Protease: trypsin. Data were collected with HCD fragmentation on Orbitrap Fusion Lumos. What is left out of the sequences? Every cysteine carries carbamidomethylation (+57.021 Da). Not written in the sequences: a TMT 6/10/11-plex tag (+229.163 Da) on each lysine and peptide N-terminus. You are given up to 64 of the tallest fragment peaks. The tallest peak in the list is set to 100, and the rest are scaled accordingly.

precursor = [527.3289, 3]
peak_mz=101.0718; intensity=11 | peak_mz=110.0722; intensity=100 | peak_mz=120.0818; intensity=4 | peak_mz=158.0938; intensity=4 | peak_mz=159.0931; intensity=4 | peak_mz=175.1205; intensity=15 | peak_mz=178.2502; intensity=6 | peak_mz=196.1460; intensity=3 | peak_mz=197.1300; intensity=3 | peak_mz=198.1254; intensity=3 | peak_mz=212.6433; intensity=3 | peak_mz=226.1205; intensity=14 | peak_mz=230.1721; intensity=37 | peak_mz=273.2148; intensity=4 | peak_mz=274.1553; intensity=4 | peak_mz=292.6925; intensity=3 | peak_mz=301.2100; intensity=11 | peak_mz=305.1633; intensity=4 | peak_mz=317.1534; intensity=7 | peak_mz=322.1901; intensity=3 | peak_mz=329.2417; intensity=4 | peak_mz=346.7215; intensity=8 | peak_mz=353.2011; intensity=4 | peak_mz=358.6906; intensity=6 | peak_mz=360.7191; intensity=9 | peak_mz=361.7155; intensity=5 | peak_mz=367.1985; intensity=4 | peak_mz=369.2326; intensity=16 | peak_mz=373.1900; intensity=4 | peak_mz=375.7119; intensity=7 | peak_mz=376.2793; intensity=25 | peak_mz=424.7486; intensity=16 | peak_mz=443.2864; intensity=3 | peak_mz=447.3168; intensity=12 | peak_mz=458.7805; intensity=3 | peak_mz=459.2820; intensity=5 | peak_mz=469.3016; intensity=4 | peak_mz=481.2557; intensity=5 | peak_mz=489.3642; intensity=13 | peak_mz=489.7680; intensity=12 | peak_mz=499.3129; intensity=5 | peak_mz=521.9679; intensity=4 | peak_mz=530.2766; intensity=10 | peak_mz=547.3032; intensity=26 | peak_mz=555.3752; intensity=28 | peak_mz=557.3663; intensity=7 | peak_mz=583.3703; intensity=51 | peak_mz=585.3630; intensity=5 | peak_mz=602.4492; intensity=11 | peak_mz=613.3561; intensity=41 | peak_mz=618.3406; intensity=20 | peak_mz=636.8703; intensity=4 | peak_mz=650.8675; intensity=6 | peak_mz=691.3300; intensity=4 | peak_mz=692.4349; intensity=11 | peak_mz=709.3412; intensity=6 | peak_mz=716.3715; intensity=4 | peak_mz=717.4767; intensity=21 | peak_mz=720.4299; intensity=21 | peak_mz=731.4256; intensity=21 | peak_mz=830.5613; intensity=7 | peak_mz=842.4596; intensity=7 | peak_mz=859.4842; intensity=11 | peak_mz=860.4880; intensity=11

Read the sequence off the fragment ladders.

Converting the precursor at m/z 527.3289 (3+) to neutral mass gives 1578.965 Da.

y-ion series, C-terminus onward, starting at 19.018 (water plus a proton):
y1 376.2793: +357.2615 = K(+229.16)
y2 489.3642: +113.0849 = L/I
y3 602.4492: +113.0850 = L/I
y4 717.4767: +115.0275 = D
y5 830.5613: +113.0846 = L/I
What remains between the final y ion and the whole peptide (MH+)? 749.41 = residues left unassigned

b series | from N-terminus | start H+ (1.007):
b1 301.2100: +300.2027 = A with the terminal +229.16
b3 499.3129: +198.1029 = a gap consistent with P + T
b4 613.3561: +114.0432 = N

From b 613.3561, y 830.5613 and the neutral mass: 137.06 = H

From these steps alone: A<198.1029>NHLDLLK. L = Leu or Ile.

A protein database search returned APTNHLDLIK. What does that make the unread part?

198.1029: PT, 198.100 by calculation
Calculated mass 1578.950 Da; observed 1578.965 Da.

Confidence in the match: very high
Peak labels:
y1: 376.2793
y2: 489.3642
y3: 602.4492
y4: 717.4767
y5: 830.5613
b1: 301.2100
b3: 499.3129
b4: 613.3561
b5(2+): 375.7119
b7(2+): 489.7680
b5-NH3(2+): 367.1985
b7-NH3(2+): 481.2557
a1: 273.2148
a4: 585.3630
imm H: 110.0722
cleaved tag: 230.1721